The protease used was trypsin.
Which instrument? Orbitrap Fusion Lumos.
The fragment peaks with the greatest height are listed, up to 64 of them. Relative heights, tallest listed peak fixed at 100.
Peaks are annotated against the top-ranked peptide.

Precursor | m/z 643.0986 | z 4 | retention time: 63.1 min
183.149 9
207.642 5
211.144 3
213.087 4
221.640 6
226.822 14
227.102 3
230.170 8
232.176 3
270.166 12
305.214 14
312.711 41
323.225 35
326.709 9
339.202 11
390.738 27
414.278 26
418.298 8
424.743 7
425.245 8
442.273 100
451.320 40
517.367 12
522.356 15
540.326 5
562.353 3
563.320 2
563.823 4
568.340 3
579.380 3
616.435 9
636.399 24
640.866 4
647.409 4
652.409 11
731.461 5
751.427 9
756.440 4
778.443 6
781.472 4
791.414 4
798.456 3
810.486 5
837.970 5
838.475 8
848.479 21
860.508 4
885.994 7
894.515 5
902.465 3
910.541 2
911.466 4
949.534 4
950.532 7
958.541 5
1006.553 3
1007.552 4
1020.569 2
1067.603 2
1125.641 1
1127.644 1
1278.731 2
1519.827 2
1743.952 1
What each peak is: 451.320 y(1) +K[TMTpro], 522.356 y(2) +A, 1067.603 y(7), 640.866 y(9)^2 +GR, 791.414 y(12)^2 +DAD, 418.298 b(1) +[TMTpro]-L, 517.367 b(2) +V, 616.435 b(3) +V, 731.461 b(4) +D, 911.466 b(14)^2, 902.465 b(14)-18^2, 305.214 cleaved tag
Proposed peptide: [TMTpro]-LVVDQEDADGRFATPEAK[TMTpro]
Assignment confidence: very high, 99%
PTMs: a TMTpro tag on the N-terminus and a TMTpro tag on K18
Mass error: -1.1 ppm
Intensity explained: 19%
Bond coverage: 10 of 17
Measured neutral mass: 2568.365 Da
Order taken from the database: Q5-E6, D7-D9, G10-R11, F12-T14, P15-E16